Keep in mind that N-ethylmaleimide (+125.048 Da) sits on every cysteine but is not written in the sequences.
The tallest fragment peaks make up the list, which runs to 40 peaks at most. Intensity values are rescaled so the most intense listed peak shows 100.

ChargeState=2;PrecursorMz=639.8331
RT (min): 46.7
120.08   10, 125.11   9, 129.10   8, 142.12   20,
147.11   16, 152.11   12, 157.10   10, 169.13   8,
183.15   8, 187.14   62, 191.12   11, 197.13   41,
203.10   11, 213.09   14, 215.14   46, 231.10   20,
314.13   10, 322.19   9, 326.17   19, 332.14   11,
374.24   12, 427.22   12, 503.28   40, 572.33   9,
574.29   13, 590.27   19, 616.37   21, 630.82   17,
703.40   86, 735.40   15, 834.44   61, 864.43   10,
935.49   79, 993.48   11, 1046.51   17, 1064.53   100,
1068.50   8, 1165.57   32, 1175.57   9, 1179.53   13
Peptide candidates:
- LTETMSIEQVK: confident
Mods: none
Theoretical neutral mass: 1277.6537 Da
Precursor error: -1.6 ppm
Cleavages seen: 9 of 10
Neutral mass: 1277.652 Da
Order not fixed by the main ion series: Q9-V10
Annotated peaks: y1-H2O (129.10) | y1 (147.11) | a2 (187.14) | b2-H2O (197.13) | internal TE-CO (203.10) | internal TE-H2O (213.09) | b2 (215.14) | internal TE (231.10) | internal TET-H2O (314.13) | b3-H2O (326.17) | internal TET (332.14) | y3 (374.24) | b4-H2O (427.22) | y4 (503.28) | y10-H2O 2+ (574.29) | y5 (616.37) | prec-H2O 2+ (630.82) | y6 (703.40) | y7 (834.44) | y8 (935.49) | y9-H2O (1046.51) | y9 (1064.53) | y10 (1165.57)

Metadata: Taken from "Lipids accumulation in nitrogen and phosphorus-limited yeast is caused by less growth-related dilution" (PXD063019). Species listed for the study: Yarrowia lipolytica and Rhodotorula toruloides. Sample conditions: strain: IFO0880; material: cells; method: label-free data-dependent acquisition, Orbitrap Fusion Lumos. For digestion, trypsin was used. Precursor fragmentation: HCD.